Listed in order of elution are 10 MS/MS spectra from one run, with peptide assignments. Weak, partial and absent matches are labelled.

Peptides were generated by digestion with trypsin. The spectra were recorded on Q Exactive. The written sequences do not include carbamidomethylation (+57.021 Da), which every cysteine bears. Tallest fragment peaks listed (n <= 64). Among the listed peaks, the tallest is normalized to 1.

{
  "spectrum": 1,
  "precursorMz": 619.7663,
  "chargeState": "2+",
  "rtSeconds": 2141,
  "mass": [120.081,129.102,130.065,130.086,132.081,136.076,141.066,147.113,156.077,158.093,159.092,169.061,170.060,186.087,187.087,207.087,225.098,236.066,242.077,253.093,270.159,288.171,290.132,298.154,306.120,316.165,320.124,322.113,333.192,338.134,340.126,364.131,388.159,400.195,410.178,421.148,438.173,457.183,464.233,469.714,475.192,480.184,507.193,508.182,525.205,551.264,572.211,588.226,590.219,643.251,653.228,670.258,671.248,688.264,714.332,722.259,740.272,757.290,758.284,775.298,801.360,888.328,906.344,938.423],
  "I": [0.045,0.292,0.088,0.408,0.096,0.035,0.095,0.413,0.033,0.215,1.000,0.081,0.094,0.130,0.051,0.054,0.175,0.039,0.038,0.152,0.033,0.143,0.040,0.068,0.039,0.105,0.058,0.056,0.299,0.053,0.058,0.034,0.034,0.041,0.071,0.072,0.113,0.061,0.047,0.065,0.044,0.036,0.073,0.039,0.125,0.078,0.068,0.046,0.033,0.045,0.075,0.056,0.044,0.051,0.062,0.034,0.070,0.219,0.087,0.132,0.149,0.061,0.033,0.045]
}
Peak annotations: y1 +K = 147.113; y2 +W = 333.192; y3 +M = 464.233; y4 +S = 551.264; y5 +Y = 714.332; y6 +S = 801.360; y7 +H = 938.423; y7^2 = 469.714; b2 +NA = 186.087; b4 +DH = 438.173; b5 +S = 525.205; b6 +Y = 688.264; b7 +S = 775.298; b8 +M = 906.344; y1-H2O = 129.102; y1-NH3 = 130.086; y2-NH3 = 316.165; b2-NH3 = 169.061; b4-NH3 = 421.148; b5-H2O = 507.193; b5-NH3 = 508.182; b6-H2O = 670.258; b6-NH3 = 671.248; b7-H2O = 757.290; b8-H2O = 888.328; a2 = 158.093; a4 = 410.178; int(HS-H2O) = 207.087; int(HS) = 225.098; int(DH) = 253.093; int(SYS-H2O) = 320.124; int(DHS-H2O) = 322.113; int(SYS) = 338.134; int(DHS) = 340.126; int(HSY) = 388.159; int(HSYS) = 475.192; imm. Y = 136.076; imm. W = 159.092
Proposed sequence: NADHSYSMWK (0.99)
Elemental formula: C54H75N15O17S
Error: -0.5 ppm
Intensity explained: 77%
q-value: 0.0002
Precursor neutral mass: 1237.518 Da

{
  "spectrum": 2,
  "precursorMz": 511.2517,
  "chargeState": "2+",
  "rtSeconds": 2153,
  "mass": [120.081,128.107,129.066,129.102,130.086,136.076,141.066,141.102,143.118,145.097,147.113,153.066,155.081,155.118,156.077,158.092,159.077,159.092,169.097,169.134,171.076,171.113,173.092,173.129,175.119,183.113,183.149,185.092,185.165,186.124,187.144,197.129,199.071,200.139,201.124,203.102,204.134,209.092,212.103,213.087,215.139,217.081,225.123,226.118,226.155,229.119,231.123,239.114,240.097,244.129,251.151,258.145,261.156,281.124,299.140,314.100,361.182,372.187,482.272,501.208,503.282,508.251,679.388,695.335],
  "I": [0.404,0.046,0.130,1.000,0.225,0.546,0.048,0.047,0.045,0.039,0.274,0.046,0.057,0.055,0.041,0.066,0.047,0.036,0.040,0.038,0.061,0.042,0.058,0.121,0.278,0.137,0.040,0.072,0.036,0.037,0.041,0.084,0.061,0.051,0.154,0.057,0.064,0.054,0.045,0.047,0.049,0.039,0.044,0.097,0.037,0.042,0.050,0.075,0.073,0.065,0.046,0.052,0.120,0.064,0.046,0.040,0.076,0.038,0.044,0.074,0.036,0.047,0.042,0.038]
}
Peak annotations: y1 +K = 147.113; y2 +N = 261.156; y4 +LE = 503.282; y1-H2O = 129.102; y1-NH3 = 130.086; y2-NH3 = 244.129; y3-H2O = 372.187; b2-H2O = 239.114; b2-NH3 = 240.097; b4-H2O = 501.208; imm. F = 120.081
Proposed sequence: QQFDLENK (0.70); or other (0.30)
Precursor neutral mass: 1020.489 Da

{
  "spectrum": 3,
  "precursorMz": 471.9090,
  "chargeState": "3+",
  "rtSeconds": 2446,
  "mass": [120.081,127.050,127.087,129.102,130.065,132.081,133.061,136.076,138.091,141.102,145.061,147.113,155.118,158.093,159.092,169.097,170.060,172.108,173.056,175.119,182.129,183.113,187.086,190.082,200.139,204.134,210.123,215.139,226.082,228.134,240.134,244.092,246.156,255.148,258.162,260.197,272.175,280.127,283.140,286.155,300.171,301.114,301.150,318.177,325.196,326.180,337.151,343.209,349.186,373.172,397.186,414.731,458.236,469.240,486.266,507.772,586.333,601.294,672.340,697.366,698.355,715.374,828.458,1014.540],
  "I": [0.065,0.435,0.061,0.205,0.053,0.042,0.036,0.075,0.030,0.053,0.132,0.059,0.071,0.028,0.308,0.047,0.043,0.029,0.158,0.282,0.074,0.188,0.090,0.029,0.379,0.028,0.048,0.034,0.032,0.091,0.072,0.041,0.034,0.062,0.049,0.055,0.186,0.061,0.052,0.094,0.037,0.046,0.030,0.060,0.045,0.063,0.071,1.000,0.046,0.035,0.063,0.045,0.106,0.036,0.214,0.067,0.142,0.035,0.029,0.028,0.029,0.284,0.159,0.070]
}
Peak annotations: y1 +R = 175.119; y2 +A = 246.156; y3 +P = 343.209; y3^2 = 172.108; y4 +D = 458.236; y5 +K = 586.333; y6 +E = 715.374; y7 +I = 828.458; y7^2 = 414.731; y8 +W = 1014.540; y8^2 = 507.772; b2 +GD = 173.056; b3 +Q = 301.114; y1-NH3 = 158.093; y3-H2O = 325.196; y3-NH3 = 326.180; y6-H2O = 697.366; y6-H2O^2 = 349.186; a2 = 145.061; int(PA-CO) = 141.102; int(PA) = 169.097; int(QV-CO) = 200.139; int(QV) = 228.134; int(DQ) = 244.092; int(VW-CO) = 258.162; int(WI-CO) = 272.175; int(VW) = 286.155; int(WI) = 300.171; int(EKD) = 373.172; imm. W = 159.092
Proposed sequence: GDQVWIEKDPAR (0.99)
Elemental formula: C62H96N18O20
Error: +0.2 ppm
Intensity explained: 61%
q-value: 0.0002
Precursor neutral mass: 1412.705 Da

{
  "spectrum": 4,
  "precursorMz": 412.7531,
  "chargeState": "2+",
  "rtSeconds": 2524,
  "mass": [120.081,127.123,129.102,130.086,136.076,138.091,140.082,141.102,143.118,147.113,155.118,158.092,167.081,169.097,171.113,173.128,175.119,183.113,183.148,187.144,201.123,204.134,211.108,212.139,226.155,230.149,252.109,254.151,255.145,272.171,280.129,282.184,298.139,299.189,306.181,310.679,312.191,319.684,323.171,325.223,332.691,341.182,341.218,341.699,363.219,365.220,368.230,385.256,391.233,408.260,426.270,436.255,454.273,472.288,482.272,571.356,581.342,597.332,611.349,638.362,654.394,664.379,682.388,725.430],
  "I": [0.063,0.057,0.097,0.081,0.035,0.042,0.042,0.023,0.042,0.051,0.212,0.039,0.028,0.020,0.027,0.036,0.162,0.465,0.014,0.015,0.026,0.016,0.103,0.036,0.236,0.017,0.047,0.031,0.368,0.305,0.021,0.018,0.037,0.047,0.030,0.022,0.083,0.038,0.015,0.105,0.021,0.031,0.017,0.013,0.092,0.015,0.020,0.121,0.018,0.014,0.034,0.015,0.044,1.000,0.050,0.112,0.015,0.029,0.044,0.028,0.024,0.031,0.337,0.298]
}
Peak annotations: y1 +R = 175.119; y2 +P = 272.171; b2 +KP = 226.155; b4 +EV = 454.273; y1-NH3 = 158.092; y2-NH3 = 255.145; y5-H2O = 581.342; b4-H2O = 436.255; a4 = 426.270
Proposed sequence: KPEVVPR (0.35); or other (0.65)
Precursor neutral mass: 823.492 Da

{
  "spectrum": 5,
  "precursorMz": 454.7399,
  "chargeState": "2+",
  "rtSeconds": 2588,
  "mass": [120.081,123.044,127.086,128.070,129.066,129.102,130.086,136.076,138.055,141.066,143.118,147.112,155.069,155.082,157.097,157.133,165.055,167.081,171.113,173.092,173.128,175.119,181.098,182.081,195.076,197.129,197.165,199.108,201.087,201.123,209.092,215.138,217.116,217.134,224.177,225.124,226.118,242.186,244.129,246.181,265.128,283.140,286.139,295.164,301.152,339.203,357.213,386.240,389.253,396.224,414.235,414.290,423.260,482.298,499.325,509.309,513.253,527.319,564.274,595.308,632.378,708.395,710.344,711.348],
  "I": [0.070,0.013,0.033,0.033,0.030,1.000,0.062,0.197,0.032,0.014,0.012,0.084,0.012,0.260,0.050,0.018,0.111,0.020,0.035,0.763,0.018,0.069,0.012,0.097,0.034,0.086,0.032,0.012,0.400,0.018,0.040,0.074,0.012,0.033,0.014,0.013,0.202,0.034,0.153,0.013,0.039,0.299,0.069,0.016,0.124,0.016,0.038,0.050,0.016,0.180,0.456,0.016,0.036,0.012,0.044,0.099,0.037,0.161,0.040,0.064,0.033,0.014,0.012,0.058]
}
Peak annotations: y1 +K = 147.112; y3 +YL = 423.260; y5 +GD = 595.308; y6 +L = 708.395; b2 +EA = 201.087; y1-H2O = 129.102; y1-NH3 = 130.086; y2-H2O = 242.186; a2 = 173.092; int(LGD) = 286.139; imm. Y = 136.076
Proposed sequence: EALGDYLK (0.45); or other (0.55)
Precursor neutral mass: 907.465 Da

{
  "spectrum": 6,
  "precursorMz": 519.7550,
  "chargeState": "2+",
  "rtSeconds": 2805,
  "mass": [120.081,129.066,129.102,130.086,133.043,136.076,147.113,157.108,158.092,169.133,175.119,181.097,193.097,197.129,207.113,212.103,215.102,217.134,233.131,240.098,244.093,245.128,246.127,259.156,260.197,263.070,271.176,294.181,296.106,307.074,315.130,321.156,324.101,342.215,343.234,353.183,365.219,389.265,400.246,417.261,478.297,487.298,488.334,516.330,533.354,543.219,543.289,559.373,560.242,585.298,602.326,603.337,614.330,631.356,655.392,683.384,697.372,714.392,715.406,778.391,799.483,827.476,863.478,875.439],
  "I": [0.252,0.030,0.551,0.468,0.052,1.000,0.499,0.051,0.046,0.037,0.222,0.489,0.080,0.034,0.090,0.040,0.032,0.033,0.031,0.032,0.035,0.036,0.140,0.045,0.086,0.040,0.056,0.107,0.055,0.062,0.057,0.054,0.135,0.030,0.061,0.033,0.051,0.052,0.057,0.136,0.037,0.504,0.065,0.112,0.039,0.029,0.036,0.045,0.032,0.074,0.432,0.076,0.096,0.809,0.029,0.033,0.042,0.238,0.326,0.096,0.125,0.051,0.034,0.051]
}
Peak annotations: y1 +R = 175.119; y6 = 602.326; y7 +L = 715.406; y8 +C = 875.439; b2 +YC = 324.101; y1-H2O = 157.108; y1-NH3 = 158.092; y3-NH3 = 342.215; y6-NH3 = 585.298; a2 = 296.106; int(GEG) = 244.093; imm. C(cam) = 133.043; imm. Y = 136.076
Proposed sequence: YCLGEGLAR (0.75); or other (0.25)
Precursor neutral mass: 1037.495 Da

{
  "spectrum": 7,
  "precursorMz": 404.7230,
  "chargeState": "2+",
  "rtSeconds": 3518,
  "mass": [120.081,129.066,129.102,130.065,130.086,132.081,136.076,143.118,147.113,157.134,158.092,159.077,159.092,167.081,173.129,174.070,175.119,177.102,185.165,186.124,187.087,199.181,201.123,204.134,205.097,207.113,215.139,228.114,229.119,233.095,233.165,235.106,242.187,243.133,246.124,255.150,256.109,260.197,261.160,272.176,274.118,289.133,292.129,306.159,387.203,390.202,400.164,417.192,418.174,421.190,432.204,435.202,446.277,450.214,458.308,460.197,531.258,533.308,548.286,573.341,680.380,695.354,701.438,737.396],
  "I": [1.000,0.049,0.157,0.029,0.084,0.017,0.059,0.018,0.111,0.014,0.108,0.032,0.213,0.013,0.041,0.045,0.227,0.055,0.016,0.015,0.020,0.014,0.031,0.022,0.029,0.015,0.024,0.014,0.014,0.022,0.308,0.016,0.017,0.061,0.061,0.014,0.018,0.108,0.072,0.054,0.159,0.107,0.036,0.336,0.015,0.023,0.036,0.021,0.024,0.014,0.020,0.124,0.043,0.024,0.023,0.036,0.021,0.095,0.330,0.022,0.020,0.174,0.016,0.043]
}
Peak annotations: y1 +K = 147.113; y2 +I = 260.197; y3 +W = 446.277; y4 +S = 533.308; y5 +F = 680.380; y6 +G = 737.396; b2 +AG = 129.066; y1-H2O = 129.102; y1-NH3 = 130.086; y2-H2O = 242.187; int(GFS-H2O) = 274.118; int(GFS) = 292.129; int(SWI) = 387.203; int(FSW) = 421.190; imm. F = 120.081; imm. W = 159.092
Proposed sequence: AGFSWIK (0.95)
Elemental formula: C40H57N9O9
Error: +4.4 ppm
Intensity explained: 43%
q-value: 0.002
Precursor neutral mass: 807.431 Da

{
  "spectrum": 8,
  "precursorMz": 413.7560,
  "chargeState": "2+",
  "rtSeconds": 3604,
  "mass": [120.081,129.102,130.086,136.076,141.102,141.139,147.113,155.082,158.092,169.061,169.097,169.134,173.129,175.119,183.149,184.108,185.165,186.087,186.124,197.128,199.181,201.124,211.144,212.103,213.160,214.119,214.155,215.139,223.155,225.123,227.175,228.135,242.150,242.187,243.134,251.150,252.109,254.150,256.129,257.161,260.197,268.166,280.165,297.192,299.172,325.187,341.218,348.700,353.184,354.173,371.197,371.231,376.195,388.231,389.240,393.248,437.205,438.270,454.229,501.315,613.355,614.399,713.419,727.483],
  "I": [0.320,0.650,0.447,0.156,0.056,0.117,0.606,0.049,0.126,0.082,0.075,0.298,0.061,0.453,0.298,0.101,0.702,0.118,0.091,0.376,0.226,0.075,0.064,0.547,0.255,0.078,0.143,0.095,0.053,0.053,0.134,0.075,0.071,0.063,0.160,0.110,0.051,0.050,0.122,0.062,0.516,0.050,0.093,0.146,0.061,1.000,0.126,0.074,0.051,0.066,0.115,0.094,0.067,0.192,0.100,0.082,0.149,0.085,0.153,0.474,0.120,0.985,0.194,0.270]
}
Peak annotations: y1 +K = 147.113; y2 +L = 260.197; y3 +E = 389.240; y6 +VQP = 713.419; b2 +IV = 213.160; b3 +Q = 341.218; b4 +P = 438.270; y1-H2O = 129.102; y1-NH3 = 130.086; y2-H2O = 242.187; y3-H2O = 371.231; y6-NH3^2 = 348.700; a2 = 185.165; int(VQP) = 325.187; int(VQPE) = 454.229
Proposed sequence: IVQPELK (0.90)
Elemental formula: C38H67N9O11
Error: +1.7 ppm
Intensity explained: 39%
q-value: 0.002
Precursor neutral mass: 825.497 Da

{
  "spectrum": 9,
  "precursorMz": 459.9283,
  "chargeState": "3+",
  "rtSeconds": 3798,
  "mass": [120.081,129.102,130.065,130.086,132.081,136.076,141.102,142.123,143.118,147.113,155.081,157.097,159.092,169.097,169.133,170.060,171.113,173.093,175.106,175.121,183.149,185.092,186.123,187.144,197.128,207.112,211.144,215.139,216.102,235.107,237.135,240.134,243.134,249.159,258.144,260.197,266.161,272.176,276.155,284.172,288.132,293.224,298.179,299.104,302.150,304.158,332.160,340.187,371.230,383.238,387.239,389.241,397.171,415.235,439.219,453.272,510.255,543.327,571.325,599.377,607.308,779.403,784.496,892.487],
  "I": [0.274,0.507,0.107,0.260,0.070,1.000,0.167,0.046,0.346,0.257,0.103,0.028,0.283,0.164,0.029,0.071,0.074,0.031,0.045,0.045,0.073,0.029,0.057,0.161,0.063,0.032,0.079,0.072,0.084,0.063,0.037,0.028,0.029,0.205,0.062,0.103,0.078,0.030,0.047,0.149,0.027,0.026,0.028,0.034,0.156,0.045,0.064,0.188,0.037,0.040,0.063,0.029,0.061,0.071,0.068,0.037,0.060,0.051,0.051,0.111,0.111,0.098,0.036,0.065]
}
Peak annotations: y1 +K = 147.113; y2 +I = 260.197; y3^2 +L = 187.144; y7 = 892.487; y1-H2O = 129.102; y1-NH3 = 130.086; b3-NH3^2 = 171.113; imm. F = 120.081
Proposed sequence: KTKQDFQELIK (0.40); or other (0.60)
Precursor neutral mass: 1376.763 Da

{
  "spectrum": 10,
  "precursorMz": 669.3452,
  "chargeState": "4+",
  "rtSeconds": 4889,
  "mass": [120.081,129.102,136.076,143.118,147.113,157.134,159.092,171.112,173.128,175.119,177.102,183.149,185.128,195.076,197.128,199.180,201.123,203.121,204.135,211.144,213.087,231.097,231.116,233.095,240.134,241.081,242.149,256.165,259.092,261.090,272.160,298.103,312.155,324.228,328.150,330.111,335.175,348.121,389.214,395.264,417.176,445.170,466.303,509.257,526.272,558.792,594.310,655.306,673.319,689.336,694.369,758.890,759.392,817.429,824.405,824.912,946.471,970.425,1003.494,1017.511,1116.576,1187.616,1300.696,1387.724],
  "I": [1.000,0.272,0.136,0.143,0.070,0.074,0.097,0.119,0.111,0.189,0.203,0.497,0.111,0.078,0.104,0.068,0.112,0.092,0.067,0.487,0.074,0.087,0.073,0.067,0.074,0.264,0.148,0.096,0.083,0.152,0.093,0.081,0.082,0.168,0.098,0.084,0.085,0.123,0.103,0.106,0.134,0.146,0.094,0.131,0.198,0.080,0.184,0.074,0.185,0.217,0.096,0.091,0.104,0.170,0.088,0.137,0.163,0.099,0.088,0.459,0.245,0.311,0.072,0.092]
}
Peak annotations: y1 +K = 147.113; y3^2 +PP = 171.112; y15^2 = 824.405; b7 = 673.319; y1-H2O = 129.102; b3-H2O = 312.155; b7-H2O = 655.306; imm. F = 120.081; y15^2 M+1 = 824.912
Proposed sequence: ELSGTANLLKTTGSEEDQKPSFPPK (0.50); or other (0.50)
Precursor neutral mass: 2673.352 Da